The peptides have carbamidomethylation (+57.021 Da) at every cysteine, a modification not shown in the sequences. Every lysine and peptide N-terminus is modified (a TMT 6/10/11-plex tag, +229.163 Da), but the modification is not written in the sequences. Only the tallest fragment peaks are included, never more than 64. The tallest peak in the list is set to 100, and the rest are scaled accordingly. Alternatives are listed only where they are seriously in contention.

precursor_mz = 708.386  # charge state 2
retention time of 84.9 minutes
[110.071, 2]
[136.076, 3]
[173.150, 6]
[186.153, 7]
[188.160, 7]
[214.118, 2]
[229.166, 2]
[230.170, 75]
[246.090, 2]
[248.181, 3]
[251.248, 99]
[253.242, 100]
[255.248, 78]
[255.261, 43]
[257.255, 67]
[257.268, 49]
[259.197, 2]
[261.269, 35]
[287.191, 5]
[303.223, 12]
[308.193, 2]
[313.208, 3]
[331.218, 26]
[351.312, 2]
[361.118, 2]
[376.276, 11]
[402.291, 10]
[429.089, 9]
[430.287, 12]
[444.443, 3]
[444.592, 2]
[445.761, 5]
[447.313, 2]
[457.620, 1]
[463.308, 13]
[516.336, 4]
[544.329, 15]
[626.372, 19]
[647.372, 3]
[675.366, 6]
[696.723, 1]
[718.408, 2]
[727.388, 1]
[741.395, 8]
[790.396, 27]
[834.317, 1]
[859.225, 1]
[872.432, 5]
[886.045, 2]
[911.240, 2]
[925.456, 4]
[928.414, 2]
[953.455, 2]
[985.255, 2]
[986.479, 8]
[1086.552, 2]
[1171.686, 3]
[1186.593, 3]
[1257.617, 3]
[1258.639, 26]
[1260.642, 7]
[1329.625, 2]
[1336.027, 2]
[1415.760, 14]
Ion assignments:
m/z 376.276: y1 +K
m/z 463.308: y2 +S
m/z 626.372: y3 +Y
m/z 741.395: y4 +D
m/z 872.432: y5 +M
m/z 986.479: y6 +N
m/z 331.218: b1 +T
m/z 430.287: b2 +V
m/z 544.329: b3 +N
m/z 675.366: b4 +M
m/z 790.396: b5 +D
m/z 953.455: b6 +Y
m/z 303.223: a1
m/z 402.291: a2
m/z 516.336: a3
m/z 647.372: a4
m/z 1415.760: prec
m/z 361.118: NMD internal
m/z 136.076: imm. Y
m/z 230.170: tag ion
Peptide call: TVNMDYSK
Confidence in the match: 0.99
Mods: only the fixed ones; Source protein: Cytochrome c oxidase subunit NDUFA4 (A0A3Q2DK13); Position in protein: 81-88; Protein's organism: Cyprinodon variegatus; Cleavage: one end was not made by the enzyme; Order not shown by the fragments: none

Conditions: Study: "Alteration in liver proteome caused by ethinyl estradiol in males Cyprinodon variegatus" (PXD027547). Sample: Cyprinodon variegatus. Experimental condition: run type: fraction series; material: liver; sex: male; TMT mix: 5 ethinyl estradiol 100 ng/L pools and 5 solvent control (DMSO) pools; time: 7 days exposure. For digestion, trypsin was used. Instrument used: LTQ Orbitrap Elite.